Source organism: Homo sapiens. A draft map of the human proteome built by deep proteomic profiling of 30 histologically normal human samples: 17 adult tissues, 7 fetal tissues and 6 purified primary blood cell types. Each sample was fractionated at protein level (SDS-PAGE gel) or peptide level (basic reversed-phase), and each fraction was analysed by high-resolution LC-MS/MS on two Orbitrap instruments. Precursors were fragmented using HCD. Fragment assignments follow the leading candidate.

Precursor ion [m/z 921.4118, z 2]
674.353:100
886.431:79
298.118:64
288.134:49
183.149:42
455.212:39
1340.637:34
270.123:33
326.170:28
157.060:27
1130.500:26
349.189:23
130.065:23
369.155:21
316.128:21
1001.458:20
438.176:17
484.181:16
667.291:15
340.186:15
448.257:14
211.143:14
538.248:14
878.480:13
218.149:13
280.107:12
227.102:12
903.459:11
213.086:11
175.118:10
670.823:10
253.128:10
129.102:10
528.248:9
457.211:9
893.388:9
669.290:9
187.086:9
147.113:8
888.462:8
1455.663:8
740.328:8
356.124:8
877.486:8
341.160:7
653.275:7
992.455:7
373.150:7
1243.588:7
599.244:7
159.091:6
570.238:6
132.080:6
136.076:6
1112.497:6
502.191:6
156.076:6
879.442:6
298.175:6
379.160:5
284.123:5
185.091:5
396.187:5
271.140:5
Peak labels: 147.113 (y1) | 218.149 (y2) | 349.189 (y3) | 448.257 (y4) | 674.353 (y6) | 886.431 (y8) | 1001.458 (y9) | 1130.500 (y10) | 1243.588 (y11) | 1340.637 (y12) | 670.823 (y12++) | 1455.663 (y13) | 316.128 (b2) | 502.191 (b4) | 599.244 (b5) | 129.102 (y1-H2O) | 1112.497 (y10-H2O) | 298.118 (b2-H2O) | 369.155 (b3-H2O) | 484.181 (b4-H2O) | 288.134 (a2) | 183.149 (internal PI-CO) | 185.091 (internal DP-CO) | 211.143 (internal PI) | 213.086 (internal DP) | 227.102 (internal PE) | 284.123 (internal ADP) | 326.170 (internal DPI) | 340.186 (internal PIE) | 373.150 (internal WAD) | 455.212 (internal DPIE) | 457.211 (internal PEVM) | 528.248 (internal PEVMA) | 538.248 (internal PDPEV) | 667.291 (internal PIEDPD) | 669.290 (internal PDPEVM) | 159.091 (immonium W)
Likeliest peptide: EWADPIEDPDPEVMAK - probable
Formula: C81H120N18O29S
Calculated mass: 1840.8189 Da
Intensity explained: 74%